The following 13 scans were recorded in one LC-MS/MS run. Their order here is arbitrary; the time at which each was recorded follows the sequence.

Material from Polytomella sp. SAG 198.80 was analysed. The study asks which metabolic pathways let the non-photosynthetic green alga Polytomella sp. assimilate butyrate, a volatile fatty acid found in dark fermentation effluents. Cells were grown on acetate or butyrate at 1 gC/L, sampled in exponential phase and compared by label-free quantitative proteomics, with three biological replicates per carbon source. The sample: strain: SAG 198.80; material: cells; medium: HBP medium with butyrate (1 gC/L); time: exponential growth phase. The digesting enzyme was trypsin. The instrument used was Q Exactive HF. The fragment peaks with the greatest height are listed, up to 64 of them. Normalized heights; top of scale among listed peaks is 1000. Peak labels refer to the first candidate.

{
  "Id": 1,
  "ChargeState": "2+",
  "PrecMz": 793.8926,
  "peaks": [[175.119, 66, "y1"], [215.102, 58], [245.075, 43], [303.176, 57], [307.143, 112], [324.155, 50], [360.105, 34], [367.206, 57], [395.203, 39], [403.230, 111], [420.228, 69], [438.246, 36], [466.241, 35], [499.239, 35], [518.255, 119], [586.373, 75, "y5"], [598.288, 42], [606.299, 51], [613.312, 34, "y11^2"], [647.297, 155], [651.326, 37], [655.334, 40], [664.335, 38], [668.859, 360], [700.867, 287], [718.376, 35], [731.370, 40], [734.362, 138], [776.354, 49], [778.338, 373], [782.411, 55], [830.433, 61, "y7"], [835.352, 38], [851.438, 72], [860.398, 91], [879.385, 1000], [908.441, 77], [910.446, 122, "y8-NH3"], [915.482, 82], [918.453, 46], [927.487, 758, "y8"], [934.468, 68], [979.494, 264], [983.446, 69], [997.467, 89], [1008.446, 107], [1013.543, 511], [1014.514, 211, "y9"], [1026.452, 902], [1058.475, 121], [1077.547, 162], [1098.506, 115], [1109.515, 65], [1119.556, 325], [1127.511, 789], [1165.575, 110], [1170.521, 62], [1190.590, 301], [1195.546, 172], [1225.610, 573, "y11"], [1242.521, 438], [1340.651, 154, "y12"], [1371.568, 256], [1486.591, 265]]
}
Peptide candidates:
1. VFDPNSPEDNIAIR, 0.99
tR = 26.8 min

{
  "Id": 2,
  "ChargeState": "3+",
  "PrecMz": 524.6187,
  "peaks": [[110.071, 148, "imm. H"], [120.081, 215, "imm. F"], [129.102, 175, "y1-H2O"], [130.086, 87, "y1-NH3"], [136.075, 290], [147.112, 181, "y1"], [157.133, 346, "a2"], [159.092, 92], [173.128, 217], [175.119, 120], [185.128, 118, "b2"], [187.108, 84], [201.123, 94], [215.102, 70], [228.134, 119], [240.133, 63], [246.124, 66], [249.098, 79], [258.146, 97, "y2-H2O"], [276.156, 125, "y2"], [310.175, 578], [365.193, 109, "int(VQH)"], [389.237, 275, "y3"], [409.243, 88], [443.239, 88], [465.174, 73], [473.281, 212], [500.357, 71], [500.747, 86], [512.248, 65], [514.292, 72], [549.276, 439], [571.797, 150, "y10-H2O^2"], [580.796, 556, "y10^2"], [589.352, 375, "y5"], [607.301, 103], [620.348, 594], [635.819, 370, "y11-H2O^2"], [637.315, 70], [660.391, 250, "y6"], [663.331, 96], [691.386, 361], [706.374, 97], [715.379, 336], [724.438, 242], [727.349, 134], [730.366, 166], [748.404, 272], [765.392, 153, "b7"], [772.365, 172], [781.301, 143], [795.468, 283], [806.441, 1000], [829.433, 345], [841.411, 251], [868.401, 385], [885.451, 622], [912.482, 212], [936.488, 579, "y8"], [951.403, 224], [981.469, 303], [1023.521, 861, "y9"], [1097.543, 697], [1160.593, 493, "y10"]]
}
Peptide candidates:
1. ALVQHSEFASILEK, 0.99
tR = 30.2 min

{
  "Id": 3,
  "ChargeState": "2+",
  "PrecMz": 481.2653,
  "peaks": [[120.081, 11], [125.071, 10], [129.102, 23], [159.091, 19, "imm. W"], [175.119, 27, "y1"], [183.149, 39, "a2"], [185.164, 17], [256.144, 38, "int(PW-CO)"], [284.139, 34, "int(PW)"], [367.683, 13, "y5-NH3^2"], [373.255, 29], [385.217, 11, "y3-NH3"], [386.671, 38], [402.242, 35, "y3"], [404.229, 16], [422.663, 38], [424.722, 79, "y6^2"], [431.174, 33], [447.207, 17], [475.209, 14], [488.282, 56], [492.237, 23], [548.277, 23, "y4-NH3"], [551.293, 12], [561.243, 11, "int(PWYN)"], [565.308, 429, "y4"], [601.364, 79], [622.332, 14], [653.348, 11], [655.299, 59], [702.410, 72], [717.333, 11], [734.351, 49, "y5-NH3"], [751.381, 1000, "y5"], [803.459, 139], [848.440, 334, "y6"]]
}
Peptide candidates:
1. IPWYNLR, 0.99
tR = 32.6 min

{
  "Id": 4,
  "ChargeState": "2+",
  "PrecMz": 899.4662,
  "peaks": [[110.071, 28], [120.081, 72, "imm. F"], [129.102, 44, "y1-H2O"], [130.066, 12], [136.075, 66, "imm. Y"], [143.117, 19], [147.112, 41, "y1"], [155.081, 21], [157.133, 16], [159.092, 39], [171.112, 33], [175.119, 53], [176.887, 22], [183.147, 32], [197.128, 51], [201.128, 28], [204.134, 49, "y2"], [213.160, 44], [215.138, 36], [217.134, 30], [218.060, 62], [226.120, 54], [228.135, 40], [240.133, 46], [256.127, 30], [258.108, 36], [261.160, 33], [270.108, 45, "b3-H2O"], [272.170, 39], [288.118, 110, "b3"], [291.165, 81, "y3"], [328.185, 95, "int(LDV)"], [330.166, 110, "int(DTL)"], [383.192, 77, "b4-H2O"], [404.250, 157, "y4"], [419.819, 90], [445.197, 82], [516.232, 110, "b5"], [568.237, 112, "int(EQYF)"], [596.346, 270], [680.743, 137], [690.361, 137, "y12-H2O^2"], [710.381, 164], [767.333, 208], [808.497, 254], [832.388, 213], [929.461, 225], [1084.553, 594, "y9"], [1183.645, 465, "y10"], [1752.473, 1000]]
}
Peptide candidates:
1. ADTLDVVEQYFLLSGK, 0.99
tR = 61.4 min

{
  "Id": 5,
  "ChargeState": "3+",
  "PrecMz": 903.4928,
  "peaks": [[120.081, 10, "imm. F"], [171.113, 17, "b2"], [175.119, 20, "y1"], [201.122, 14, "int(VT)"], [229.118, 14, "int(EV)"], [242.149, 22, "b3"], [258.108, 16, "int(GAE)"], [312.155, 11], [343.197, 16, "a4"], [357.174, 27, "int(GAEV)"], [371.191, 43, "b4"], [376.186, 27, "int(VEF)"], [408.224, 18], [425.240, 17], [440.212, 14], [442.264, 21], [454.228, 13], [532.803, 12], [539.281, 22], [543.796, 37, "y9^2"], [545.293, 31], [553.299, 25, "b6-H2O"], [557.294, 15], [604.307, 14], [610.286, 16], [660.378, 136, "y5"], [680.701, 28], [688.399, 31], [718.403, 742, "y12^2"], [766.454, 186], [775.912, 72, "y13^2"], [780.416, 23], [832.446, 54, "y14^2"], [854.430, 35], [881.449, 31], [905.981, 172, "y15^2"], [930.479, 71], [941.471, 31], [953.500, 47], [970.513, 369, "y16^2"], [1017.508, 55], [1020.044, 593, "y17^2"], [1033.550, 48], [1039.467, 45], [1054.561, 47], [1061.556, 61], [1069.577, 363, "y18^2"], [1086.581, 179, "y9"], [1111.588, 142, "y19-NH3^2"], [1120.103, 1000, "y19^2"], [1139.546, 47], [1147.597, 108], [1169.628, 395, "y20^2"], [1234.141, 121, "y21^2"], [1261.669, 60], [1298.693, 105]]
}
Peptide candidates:
1. LGAEVTVVEFLDHIVPTLDSEIRR, 0.99
tR = 65.4 min

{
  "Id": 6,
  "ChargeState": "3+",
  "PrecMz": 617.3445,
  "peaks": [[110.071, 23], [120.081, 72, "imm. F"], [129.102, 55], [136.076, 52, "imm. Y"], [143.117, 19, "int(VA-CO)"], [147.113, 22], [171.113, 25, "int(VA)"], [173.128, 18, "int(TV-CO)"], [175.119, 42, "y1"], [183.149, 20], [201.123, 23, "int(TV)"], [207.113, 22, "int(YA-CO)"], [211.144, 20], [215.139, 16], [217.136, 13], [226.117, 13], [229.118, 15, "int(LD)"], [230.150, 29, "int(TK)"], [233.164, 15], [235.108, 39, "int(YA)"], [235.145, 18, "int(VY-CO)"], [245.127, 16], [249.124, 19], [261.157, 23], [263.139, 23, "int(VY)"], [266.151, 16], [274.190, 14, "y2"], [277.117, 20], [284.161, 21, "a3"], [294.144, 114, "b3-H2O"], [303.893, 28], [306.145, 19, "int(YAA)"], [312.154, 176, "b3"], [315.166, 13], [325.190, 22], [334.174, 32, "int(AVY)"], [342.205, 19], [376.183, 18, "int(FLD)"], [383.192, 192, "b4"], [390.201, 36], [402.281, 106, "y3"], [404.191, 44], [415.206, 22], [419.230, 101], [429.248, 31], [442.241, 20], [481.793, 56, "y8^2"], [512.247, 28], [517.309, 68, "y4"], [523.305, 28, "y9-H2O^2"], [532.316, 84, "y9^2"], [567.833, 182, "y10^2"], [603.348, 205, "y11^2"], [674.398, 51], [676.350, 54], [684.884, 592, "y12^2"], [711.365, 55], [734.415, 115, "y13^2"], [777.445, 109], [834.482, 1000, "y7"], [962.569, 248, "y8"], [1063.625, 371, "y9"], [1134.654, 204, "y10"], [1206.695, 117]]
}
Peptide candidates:
1. [-17.0265]-QTVAVYAATKGFLDKVR, 0.99
tR = 46.0 min

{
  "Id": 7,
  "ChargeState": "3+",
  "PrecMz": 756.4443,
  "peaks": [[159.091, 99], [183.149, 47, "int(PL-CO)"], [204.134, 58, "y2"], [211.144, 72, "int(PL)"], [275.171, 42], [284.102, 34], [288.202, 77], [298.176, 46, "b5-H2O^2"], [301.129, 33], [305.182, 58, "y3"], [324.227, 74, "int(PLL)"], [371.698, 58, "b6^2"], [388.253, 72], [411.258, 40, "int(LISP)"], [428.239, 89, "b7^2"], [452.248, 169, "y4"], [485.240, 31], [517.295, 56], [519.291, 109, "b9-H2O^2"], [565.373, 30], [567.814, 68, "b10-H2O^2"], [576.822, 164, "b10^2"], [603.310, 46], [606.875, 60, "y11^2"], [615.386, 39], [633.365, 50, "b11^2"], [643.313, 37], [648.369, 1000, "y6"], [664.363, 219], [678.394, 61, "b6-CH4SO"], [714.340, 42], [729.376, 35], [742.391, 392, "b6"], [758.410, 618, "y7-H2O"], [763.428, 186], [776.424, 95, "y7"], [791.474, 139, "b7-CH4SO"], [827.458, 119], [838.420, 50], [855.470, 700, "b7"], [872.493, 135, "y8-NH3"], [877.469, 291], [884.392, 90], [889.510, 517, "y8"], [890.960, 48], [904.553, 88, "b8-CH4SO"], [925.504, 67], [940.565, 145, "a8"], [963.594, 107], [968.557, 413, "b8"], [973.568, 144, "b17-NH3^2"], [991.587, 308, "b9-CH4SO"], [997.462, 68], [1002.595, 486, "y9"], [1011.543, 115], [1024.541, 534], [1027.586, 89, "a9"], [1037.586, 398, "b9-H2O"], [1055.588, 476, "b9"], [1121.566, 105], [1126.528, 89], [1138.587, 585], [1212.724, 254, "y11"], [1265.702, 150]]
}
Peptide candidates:
1. VM[+15.9949]RPLELISPLLIQPVFTGK, 0.99
tR = 57.0 min

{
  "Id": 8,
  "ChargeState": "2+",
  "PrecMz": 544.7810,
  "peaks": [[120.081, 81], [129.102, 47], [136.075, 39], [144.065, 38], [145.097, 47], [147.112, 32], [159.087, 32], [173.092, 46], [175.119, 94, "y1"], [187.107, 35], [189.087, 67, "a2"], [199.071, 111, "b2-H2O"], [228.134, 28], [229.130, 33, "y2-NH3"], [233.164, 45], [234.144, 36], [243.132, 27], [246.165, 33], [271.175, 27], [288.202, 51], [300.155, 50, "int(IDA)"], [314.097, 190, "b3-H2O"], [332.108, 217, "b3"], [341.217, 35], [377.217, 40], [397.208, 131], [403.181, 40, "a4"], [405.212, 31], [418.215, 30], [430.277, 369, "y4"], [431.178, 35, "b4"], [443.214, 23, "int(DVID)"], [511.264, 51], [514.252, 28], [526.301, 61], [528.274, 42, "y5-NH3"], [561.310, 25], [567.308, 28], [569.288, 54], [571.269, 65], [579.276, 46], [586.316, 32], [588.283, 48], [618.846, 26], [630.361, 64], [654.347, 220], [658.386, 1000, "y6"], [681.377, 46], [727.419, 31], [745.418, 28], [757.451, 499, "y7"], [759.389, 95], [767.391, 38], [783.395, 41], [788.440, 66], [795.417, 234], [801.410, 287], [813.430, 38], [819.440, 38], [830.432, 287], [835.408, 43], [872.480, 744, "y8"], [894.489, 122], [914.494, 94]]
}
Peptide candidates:
1. DTDVIDAIAR, 0.98
tR = 28.3 min

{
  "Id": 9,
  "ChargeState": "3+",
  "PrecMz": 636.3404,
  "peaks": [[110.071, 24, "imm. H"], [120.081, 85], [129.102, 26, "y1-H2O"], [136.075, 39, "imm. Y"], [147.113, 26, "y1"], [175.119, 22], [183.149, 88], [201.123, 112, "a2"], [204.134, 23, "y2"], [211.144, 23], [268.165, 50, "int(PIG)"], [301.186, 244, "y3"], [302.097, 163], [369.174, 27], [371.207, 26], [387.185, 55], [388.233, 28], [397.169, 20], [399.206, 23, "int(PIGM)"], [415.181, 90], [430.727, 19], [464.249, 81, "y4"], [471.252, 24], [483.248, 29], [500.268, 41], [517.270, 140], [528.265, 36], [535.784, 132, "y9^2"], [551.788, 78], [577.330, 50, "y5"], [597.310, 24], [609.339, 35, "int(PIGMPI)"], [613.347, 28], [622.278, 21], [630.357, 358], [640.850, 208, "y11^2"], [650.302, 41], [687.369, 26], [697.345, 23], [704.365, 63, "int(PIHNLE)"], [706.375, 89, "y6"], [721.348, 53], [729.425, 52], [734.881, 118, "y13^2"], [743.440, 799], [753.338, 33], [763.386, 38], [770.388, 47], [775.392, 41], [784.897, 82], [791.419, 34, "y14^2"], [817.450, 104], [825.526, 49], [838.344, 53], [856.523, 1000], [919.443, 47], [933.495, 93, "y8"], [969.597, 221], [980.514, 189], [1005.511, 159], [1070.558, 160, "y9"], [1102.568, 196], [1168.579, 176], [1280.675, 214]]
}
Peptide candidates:
1. DIPIGMPIHNLELYPGK, 0.99
tR = 45.7 min

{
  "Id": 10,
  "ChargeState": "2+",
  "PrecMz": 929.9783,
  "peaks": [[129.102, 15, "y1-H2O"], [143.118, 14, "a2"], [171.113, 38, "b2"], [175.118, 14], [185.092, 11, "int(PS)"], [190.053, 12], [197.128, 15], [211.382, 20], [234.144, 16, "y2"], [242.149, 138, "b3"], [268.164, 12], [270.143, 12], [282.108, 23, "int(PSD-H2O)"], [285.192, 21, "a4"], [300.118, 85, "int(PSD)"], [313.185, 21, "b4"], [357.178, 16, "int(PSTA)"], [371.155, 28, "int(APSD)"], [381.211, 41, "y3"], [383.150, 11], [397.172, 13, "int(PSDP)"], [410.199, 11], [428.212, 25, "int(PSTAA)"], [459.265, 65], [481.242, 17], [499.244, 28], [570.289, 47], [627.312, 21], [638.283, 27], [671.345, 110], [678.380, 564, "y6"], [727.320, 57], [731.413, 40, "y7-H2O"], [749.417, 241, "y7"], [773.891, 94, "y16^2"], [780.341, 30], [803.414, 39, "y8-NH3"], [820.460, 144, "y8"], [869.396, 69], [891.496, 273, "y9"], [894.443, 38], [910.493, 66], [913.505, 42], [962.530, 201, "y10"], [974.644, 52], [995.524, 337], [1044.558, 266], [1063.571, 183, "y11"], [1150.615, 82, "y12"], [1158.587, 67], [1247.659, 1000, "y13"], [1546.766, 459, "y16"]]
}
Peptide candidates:
1. AVAAPSDPSTAAAAPSLFSK, 0.99
tR = 28.5 min

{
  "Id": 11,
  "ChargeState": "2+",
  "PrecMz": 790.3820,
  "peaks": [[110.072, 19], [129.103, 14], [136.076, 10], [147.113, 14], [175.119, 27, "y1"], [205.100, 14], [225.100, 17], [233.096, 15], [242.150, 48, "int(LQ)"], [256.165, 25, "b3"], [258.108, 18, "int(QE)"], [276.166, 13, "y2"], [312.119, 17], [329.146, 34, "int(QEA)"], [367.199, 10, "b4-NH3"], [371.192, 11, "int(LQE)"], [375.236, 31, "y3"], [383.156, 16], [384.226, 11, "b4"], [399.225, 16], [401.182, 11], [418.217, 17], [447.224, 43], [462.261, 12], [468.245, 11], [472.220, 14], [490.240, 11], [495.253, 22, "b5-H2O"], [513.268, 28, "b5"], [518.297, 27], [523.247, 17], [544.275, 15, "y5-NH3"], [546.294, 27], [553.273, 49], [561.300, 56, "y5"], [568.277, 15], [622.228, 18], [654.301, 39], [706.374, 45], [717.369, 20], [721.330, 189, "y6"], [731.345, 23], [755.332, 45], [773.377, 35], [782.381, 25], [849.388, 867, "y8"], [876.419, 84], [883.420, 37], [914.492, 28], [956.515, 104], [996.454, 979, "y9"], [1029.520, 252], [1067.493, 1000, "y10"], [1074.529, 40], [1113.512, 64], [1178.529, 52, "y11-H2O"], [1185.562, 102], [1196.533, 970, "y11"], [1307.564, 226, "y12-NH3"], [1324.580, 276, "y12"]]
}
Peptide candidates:
1. AALQEAFGAC[+57.0215]GEVTR, 0.99
tR = 24.6 min

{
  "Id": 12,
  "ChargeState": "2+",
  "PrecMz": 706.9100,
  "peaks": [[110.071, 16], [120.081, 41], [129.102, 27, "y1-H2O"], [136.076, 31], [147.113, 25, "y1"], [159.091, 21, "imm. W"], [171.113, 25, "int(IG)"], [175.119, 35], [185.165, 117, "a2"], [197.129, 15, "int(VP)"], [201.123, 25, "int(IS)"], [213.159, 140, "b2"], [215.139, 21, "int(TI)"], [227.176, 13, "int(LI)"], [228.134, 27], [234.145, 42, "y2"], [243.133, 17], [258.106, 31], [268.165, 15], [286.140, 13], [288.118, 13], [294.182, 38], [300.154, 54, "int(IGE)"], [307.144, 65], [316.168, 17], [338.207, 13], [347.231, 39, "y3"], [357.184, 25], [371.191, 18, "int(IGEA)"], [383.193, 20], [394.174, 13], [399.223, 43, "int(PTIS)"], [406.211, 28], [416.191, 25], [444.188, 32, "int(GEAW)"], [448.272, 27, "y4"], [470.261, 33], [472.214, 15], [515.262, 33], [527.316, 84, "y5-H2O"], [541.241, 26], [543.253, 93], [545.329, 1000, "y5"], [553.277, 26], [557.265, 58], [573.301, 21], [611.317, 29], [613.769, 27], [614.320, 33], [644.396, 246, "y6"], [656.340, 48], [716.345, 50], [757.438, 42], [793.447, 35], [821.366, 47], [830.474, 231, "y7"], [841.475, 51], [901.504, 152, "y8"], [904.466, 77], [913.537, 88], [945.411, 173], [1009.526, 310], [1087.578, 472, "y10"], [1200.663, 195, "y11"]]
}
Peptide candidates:
1. VLIGEAWVPTISK, 0.99
tR = 44.2 min

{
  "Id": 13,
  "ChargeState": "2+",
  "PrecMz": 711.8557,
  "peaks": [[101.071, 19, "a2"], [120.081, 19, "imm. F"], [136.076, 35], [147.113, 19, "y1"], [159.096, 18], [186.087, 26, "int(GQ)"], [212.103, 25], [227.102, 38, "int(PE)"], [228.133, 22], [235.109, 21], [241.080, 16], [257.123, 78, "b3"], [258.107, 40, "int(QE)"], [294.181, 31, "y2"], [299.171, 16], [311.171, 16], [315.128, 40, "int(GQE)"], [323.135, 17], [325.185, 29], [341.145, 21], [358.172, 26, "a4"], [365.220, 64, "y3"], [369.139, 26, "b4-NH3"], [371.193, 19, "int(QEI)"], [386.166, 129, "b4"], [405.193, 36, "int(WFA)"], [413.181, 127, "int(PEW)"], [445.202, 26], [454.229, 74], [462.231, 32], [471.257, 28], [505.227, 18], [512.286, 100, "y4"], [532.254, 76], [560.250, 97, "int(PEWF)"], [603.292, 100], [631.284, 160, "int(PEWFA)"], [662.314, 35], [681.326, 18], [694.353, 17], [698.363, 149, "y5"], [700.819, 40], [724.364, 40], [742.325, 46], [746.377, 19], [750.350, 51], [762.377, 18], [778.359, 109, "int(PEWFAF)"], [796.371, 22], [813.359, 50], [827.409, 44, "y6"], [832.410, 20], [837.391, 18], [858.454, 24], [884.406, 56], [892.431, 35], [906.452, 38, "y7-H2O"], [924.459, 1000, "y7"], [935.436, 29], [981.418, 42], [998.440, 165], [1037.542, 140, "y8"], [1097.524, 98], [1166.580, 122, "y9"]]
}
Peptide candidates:
1. AGQEIPEWFAFK, 0.99
tR = 48.1 min